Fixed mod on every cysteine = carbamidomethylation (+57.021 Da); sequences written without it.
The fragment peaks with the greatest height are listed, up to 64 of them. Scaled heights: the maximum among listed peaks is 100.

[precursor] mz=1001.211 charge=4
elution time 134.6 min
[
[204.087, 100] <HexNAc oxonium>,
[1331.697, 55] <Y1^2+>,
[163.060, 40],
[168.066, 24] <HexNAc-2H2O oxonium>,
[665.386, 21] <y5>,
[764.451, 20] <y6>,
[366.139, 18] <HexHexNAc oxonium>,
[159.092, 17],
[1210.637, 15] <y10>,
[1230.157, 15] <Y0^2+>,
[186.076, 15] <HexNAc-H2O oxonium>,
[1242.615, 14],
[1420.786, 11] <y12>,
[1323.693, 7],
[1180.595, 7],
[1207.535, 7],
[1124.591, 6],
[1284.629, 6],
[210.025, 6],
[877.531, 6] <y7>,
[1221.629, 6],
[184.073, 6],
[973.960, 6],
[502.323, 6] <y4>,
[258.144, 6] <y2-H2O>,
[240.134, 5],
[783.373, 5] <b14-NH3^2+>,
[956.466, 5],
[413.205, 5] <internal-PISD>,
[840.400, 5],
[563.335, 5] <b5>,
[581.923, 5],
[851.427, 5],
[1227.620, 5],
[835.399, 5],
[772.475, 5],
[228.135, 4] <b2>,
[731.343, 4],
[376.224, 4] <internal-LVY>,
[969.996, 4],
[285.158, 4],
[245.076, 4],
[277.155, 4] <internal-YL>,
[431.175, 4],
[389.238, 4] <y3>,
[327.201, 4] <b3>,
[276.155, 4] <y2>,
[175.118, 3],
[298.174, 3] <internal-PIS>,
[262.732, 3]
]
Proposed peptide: INVVHFN[+1540.5285]NTPISDMLVYLLEK with an M+2 precursor [0.90]
Modified residues: an N-glycan of composition HexNAc2Hex7 on N7
Calculated mass: 3998.8215 Da
Bonds covered: 11 of 20
Observed mass: 4000.815 Da (M+2 peak)
Order not fixed by the main ion series: I1-N2, V4-H5, F6-T9, P10-I11, S12-M14, E20-K21

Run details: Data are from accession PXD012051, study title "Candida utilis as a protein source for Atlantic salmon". Species sampled: Salmo salar. Digested with trypsin. Instrument of acquisition: Q Exactive.